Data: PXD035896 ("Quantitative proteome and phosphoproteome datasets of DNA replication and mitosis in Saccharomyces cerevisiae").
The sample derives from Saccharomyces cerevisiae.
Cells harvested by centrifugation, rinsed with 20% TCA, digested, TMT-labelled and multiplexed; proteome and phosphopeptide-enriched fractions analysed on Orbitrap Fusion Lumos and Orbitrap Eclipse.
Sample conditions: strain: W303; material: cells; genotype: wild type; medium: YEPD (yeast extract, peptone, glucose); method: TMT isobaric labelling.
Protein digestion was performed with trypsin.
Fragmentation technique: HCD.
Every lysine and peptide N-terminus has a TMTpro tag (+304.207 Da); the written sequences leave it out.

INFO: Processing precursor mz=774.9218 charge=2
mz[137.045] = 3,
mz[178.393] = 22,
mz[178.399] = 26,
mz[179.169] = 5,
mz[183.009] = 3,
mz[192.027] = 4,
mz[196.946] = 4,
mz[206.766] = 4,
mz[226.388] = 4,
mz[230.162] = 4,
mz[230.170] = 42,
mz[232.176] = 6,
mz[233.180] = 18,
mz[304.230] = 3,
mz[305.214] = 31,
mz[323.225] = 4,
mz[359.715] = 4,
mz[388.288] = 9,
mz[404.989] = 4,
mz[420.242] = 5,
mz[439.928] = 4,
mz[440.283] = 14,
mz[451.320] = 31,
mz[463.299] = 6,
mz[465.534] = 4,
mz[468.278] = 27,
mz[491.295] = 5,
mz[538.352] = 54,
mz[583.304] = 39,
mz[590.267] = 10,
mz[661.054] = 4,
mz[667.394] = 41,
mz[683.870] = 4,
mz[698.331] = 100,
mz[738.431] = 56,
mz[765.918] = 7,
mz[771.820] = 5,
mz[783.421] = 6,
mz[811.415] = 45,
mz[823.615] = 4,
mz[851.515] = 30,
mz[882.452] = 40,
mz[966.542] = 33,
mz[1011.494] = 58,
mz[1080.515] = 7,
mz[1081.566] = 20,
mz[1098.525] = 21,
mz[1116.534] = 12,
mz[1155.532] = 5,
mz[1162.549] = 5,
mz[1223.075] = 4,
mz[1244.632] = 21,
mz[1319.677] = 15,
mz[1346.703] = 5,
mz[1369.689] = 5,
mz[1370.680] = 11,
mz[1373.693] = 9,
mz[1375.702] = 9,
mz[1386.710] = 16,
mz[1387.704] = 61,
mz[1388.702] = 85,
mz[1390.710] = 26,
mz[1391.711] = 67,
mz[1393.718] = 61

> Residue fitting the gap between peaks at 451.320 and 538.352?
Measured gap 87.032 versus residue mass 87.032: a match to serine (S).

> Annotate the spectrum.
y1 at 451.320, y2 at 538.352, y3 at 667.394, y4 at 738.431, y5 at 851.515, y6 at 966.542, y7 at 1081.566, b1 at 468.278, b2 at 583.304, b3 at 698.331, b4 at 811.415, b5 at 882.452, b6 at 1011.494, b7 at 1098.525, b7-H2O at 1080.515, a1 at 440.283, a4 at 783.421, prec-H2O 2+ at 765.918, intact tag at 305.214

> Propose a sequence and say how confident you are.
YDDIAESK
Probability correct: 0.99
Other candidates: n/a

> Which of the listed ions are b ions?
b1, b2, b3, b4, b5, b6 and b7.

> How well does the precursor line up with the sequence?
m/z calculated: 774.9237. Resulting error: -2.4 ppm.

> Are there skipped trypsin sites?
There are none.